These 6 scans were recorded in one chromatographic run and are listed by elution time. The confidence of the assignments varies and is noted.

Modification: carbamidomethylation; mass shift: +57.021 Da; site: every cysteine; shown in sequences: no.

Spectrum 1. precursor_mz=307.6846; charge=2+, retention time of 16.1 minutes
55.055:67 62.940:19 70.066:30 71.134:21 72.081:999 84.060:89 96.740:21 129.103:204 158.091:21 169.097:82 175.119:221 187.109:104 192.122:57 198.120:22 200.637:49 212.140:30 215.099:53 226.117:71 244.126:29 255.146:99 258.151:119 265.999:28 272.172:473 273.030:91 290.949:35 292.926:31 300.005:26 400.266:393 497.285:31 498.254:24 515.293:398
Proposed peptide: not identified

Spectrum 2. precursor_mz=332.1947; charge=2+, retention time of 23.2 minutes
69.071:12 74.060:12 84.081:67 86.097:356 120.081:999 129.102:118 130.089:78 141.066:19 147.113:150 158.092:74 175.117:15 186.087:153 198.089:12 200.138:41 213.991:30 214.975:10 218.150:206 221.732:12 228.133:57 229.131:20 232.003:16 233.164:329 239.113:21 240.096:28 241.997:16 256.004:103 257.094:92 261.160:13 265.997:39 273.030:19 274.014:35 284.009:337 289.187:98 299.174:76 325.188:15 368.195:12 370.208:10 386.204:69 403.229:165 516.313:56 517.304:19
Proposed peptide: none found

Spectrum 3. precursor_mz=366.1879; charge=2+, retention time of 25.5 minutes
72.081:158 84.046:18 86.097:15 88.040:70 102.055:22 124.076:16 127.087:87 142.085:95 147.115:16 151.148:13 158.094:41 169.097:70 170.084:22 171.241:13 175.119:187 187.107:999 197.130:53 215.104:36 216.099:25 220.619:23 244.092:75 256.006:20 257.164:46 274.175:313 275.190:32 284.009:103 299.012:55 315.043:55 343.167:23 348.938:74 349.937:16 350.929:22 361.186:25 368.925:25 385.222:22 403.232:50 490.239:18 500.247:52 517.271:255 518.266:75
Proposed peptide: unidentified

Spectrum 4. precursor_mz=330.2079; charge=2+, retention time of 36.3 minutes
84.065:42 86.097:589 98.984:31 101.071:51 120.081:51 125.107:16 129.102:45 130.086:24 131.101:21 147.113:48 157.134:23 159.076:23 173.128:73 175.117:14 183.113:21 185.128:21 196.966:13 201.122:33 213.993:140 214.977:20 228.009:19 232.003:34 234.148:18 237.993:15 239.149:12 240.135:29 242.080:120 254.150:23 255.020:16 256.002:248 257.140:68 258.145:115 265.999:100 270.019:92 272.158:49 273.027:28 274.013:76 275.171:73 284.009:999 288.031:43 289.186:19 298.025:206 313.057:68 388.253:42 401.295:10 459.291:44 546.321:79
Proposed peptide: ISAVAAK 0.55 / LASLGAK 0.25
More than one peptide fits the precursor and some of the fragments.
Fragment matches (top candidate): {"86.097": "immonium L/I", "129.102": "y1-H2O", "130.086": "y1-NH3", "147.113": "y1", "173.128": "a2", "183.113": "b2-H2O", "201.122": "b2", "240.135": "int(SAV-H2O)", "254.150": "b3-H2O", "258.145": "int(SAV)", "272.158": "b3", "289.186": "y3", "388.253": "y4", "459.291": "y5", "546.321": "y6"}

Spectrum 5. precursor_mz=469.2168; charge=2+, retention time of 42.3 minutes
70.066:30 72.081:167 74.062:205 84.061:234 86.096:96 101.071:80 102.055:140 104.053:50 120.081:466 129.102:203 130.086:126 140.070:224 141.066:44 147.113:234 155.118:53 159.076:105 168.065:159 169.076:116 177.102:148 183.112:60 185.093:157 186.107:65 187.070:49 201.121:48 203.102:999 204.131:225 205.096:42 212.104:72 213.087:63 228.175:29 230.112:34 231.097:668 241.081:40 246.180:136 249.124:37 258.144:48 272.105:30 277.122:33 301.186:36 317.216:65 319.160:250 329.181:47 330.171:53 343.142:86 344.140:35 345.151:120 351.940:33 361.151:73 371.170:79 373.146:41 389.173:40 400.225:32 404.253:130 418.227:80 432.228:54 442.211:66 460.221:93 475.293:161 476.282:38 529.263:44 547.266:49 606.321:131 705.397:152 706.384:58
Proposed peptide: no reliable match

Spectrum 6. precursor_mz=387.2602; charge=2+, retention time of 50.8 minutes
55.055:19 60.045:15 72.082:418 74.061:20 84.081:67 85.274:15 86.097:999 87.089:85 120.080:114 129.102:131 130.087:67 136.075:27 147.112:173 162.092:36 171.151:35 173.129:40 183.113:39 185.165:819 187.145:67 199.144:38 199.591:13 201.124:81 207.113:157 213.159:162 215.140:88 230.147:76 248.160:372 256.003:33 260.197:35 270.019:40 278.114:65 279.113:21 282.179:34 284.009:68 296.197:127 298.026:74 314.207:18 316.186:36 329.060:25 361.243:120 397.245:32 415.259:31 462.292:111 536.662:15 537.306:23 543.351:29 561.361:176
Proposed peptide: LVVTLTK 0.85
Mods: none; Precursor error: +0.0 ppm; Backbone bonds with an ion: 5 of 6; From protein: Pyruvate kinase (pyk, A0A0H2ZQE0); Stretches of unproven order: L1-V2
Fragment matches: {"72.082": "immonium V", "74.061": "immonium T", "84.081": "immonium K-NH3", "86.097": "immonium L/I", "129.102": "y1-H2O", "130.087": "y1-NH3", "147.112": "y1", "171.151": "int(VV-CO)", "173.129": "int(VT-CO)", "183.113": "int(VT-H2O)", "185.165": "a2", "187.145": "int(TL-CO)", "199.144": "int(VV)", "201.124": "int(VT)", "213.159": "b2", "215.140": "int(TL)", "230.147": "y2-H2O", "248.160": "y2", "296.197": "int(VTL-H2O)", "314.207": "int(VTL)", "316.186": "int(TLT)", "361.243": "y3", "462.292": "y4", "543.351": "y5-H2O", "561.361": "y5"}

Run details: Organisms in this study: Streptococcus pneumoniae TIGR4 and Streptococcus pneumoniae D39. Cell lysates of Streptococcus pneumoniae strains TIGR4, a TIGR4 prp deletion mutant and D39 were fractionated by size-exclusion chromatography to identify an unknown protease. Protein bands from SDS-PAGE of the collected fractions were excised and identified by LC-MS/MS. The proteins had been digested by trypsin. What were the spectra measured on? Q Exactive HF.